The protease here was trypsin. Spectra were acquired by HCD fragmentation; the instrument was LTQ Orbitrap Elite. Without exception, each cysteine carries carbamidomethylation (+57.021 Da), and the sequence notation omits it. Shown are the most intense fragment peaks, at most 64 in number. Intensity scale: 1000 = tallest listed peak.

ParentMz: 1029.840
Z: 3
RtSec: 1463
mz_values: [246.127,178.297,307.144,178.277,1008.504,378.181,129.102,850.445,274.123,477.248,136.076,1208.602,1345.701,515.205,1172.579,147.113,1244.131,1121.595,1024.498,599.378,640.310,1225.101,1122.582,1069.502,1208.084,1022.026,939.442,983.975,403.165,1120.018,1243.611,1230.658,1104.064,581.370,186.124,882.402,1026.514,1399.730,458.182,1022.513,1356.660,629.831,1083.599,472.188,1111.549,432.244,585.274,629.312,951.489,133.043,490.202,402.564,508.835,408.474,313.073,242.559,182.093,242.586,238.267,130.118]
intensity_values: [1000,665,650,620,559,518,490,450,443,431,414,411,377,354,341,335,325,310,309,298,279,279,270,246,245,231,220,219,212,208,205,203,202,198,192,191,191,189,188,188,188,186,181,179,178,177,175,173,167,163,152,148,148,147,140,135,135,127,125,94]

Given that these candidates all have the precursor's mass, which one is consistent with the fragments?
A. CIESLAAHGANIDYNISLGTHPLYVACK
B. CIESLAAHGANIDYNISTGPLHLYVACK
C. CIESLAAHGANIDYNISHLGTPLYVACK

C, sequence CIESLAAHGANIDYNISHLGTPLYVACK.

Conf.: 99%
Fragment matches: 147.113: y1; 307.144: y2; 378.181: y3; 477.248: y4; 640.310: y5; 850.445: y7; 951.489: y8; 1008.504: y9; 1121.595: y10; 629.831: y11++; 1345.701: y12; 274.123: b2; 403.165: b3; 490.202: b4; 882.402: b8; 939.442: b9; 983.975: b18++; 129.102: y1-H2O; 472.188: b4-H2O; 585.274: b5-H2O; 133.043: a1; 246.127: a2; 136.076: imm Y